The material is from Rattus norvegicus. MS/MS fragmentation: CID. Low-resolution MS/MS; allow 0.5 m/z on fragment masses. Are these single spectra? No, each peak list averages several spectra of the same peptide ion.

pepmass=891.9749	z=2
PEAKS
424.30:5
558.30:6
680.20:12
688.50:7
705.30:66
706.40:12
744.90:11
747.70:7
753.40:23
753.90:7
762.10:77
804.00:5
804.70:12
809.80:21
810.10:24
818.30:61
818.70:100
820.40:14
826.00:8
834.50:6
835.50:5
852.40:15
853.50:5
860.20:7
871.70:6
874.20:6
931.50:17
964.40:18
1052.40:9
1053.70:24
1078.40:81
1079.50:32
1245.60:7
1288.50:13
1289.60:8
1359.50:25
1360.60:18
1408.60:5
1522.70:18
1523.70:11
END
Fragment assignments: {"y3 +YIE": 424.30, "y6 +PLA": 705.30, "y7 +F": 852.40, "b7": 818.30, "b8 +L": 931.50, "b9 +F": 1078.40, "b11 +PL": 1288.50, "b12 +A": 1359.50, "b12^2+": 680.20, "b13 +Y": 1522.70, "b13^2+": 762.10, "b14^2+ +I": 818.70, "y7-18": 834.50, "y14-18^2+": 826.00, "b5-17": 558.30, "y6 isotope": 706.40, "y7 isotope": 853.50, "b9 isotope": 1079.50, "b11 isotope": 1289.60, "b12 isotope": 1360.60, "b13 isotope": 1523.70}
Possible sequences:
#1 NLHPLNELFPLAYIE - 0.99
Theoretical neutral mass: 1781.9352 Da
Explained intensity: 73%
Bond coverage: 7 of 14